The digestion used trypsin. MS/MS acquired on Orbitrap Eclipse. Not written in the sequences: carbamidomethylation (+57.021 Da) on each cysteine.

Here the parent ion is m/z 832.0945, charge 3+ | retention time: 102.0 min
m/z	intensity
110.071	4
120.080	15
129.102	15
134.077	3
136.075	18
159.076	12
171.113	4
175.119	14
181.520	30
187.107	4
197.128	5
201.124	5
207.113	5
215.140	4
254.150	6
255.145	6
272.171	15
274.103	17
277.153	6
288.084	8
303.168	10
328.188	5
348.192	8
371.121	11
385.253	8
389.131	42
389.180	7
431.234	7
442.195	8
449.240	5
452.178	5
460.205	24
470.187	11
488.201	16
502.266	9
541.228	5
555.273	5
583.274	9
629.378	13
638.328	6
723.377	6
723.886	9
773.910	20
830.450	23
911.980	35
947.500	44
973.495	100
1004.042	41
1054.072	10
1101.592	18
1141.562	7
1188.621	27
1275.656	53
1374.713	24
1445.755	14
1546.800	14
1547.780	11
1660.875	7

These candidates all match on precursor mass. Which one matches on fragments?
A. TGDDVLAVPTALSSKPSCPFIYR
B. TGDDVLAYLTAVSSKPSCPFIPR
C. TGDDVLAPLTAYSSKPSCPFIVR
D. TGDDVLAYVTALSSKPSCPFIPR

B, that is, TGDDVLAYLTAVSSKPSCPFIPR.

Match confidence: confident
Peaks accounted for: y8 = 973.495; y11 = 1275.656; y17^2+ = 947.500; b4 = 389.131; y18^2+ = 1004.042; y16^2+ = 911.980; y10 = 1188.621; y12 = 1374.713; a5 = 460.205; y15^2+ = 830.450; y14^2+ = 773.910; y9 = 1101.592; imm Y = 136.075; b3 = 274.103; b5 = 488.201; imm F = 120.080; y2 = 272.171; y1 = 175.119; y14 = 1546.800; y13 = 1445.755; y5 = 629.378; b2 = 159.076; b5-18 = 470.187; b4-18 = 371.121; int(SSK) = 303.168; b6-18 = 583.274; y3 = 385.253; int(GDD) = 288.084; int(LAY) = 348.192; y11^2+ = 638.328; y2-17 = 255.145; int(YL) = 277.153; y13^2+ = 723.377; int(AYLT) = 449.240; int(LT-18) = 197.128; int(DVL) = 328.188; int(LT) = 215.140; int(VS) = 187.107; int(AV) = 171.113